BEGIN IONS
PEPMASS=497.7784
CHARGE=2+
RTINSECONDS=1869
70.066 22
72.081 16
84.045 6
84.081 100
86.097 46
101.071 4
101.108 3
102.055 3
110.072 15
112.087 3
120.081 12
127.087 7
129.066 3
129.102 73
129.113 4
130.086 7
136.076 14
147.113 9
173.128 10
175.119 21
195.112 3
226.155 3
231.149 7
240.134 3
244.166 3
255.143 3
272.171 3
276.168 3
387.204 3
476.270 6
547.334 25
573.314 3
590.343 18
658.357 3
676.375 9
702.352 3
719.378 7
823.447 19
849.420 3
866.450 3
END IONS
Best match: KFEPK(+43.01)FR
How sure: 0.85
Precursor error: +2.7 ppm | Explained intensity: 44% | Source protein: 40S ribosomal protein S24 (DPMN_024520, A0A9D4RCD6) | Protein positions: 85-91 | Organism: Dreissena polymorpha | Precursor neutral mass: 993.542 Da
Matched peaks: y1 175.119; y4 590.343; y5 719.378; y6 866.450; b2 276.168; y3-NH3 476.270; y4-NH3 573.314; y5-NH3 702.352; y6-NH3 849.420; b3-H2O 387.204; a1 101.108; Imm-P 70.066; Imm-E-H2O 84.045; Imm-K-NH3 84.081; Imm-E 102.055; Imm-R-NH3 112.087; Imm-F 120.081; Imm-R 129.113

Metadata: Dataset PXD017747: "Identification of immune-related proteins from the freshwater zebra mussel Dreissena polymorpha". Material from Dreissena polymorpha was analysed. The enzyme used for digestion was trypsin. These spectra were measured on Q Exactive HF.